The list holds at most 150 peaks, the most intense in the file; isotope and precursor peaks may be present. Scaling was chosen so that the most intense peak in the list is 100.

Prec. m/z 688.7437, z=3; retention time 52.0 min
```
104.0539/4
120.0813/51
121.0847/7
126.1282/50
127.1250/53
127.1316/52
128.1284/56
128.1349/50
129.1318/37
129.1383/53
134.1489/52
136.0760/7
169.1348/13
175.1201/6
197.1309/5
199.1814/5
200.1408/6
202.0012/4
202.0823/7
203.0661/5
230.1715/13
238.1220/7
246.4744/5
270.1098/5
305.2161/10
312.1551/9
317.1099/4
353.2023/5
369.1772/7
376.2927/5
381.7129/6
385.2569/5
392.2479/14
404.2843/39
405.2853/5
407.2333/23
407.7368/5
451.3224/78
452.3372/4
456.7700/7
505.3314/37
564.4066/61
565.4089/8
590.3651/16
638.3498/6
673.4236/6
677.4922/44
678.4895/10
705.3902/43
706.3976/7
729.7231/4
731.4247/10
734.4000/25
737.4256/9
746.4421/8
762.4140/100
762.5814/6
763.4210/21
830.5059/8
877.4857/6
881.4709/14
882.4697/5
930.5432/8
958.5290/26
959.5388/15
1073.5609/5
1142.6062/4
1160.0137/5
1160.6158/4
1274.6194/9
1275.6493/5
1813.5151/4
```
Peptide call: [+304.2071]-VWDGPVDSNILLK[+304.2071]
How sure: confident, 99%
Calculated monoisotopic mass: 2063.1912 Da | Share of listed intensity explained: 73% | Cleavages seen: 9 of 12 | Protein: CUB and sushi domain-containing protein 1 (Csmd1, Q923L3) | Organism: Mus musculus | Measured neutral mass: 2063.209 Da
Fragment annotation: 126.1282 tag reporter; 127.1250 tag reporter; 127.1316 tag reporter; 128.1284 tag reporter; 128.1349 tag reporter; 129.1318 tag reporter; 129.1383 tag reporter; 134.1489 tag reporter; 169.1348 internal-PV-28; 197.1309 internal-PV; 202.0823 internal-SN; 203.0661 internal-DS; 270.1098 internal-DGP; 305.2161 tag ion; 312.1551 internal-PVD; 317.1099 internal-DSN; 369.1772 internal-DGPV; 376.2927 a1; 404.2843 b1; 405.2853 b1 13C; 451.3224 y1; 564.4066 y2; 565.4089 y2 13C; 590.3651 b2; 677.4922 y3; 678.4895 y3 13C; 705.3902 b3; 706.3976 b3 13C; 762.4140 b4; 763.4210 b4 13C; 930.5432 a6; 958.5290 b6; 959.5388 b6 13C; 1073.5609 b7

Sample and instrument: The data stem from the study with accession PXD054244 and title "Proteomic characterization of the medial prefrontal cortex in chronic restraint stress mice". Organism: Mus musculus. Sample conditions: material: medial prefrontal cortex. Proteolysis: trypsin. Spectra from Orbitrap Fusion Lumos.